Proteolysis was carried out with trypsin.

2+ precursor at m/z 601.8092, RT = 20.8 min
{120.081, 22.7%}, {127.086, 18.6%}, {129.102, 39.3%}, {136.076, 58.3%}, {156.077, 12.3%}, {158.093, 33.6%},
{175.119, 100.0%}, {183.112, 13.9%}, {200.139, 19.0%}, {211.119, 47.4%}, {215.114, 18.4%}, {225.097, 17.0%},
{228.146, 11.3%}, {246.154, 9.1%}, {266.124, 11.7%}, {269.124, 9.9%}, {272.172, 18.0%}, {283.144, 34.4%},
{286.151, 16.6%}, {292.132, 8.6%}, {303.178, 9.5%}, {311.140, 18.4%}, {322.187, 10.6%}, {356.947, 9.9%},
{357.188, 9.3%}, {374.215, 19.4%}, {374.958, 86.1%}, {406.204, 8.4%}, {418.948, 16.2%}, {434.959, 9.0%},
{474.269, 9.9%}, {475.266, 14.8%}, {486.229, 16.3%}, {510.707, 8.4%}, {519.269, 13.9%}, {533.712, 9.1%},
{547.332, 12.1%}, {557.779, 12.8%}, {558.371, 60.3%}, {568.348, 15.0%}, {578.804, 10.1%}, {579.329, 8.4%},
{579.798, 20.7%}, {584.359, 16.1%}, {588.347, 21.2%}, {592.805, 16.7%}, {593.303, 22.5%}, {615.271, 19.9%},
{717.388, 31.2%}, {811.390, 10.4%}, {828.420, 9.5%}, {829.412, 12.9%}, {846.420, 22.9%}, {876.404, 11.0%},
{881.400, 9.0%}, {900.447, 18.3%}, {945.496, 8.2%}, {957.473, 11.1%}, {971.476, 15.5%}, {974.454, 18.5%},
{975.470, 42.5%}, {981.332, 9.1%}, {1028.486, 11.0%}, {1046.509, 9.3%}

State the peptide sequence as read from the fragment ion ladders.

Given a precursor m/z of 601.8092 and a charge of 2+, the neutral mass equals 1201.604 Da.

y-ion ladder, read starting at the C-terminus, from H2O plus a proton (19.018):
y1 175.119: +156.101 = R
y ion 303.178: +128.059 = possibly Q, or A + G (order not shown)
y ion 374.215: +71.037 = A
y ion 475.266: +101.051 = T
y ion 588.347: +113.081 = L/I
y ion 717.388: +129.041 = E
y ion 846.420: +129.032 = E
y ion 975.470: +129.050 = E
The whole peptide (MH+) lies 227.14 above the last y ion, matching possibly A + R, or L/I + N, or Q + V (order not shown)

b series, reading in from the N-terminus, initial value a proton (1.007):
b2 228.146: +227.139 = possibly A + R, or L/I + N, or Q + V (order not shown)
b3 357.188: +129.042 = E
b4 486.229: +129.041 = E
b5 615.271: +129.042 = E
b7 829.412: +214.141 = possibly L/I + T (order not shown)
b8 900.447: +71.035 = A
b9 971.476: +71.029 = A
b10 1028.486: +57.010 = G
From the end of the b ladder to the whole peptide (MH+, less water): 156.11 = R

These steps get as far as <227.139>EEELTAAGR, leaving the gaps open. Each L may be isoleucine.

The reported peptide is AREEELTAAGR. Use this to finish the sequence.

- AR: calculated 227.138, observed 227.139
Whole peptide: calculated 1201.605 Da, measured 1201.604.

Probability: 0.99
Explained peaks:
  175.12 y1
  211.12 b2-NH3
  975.47 y9
  158.09 y1-NH3
  717.39 y7
  846.42 y8
  593.30 prec-NH3(2+)
  588.35 y6
  615.27 b5
  374.22 y4
  215.11 y2-NH3
  900.45 b8
  592.81 prec-H2O(2+)
  286.15 y3-NH3
  486.23 b4
  971.48 b9
  475.27 y5
  829.41 b7
  557.78 y10-NH3(2+)
  228.15 b2
  957.47 y9-H2O
  1028.49 b10
  811.39 b7-H2O
  303.18 y3
  828.42 y8-H2O
  357.19 b3
  406.20 b7-H2O(2+)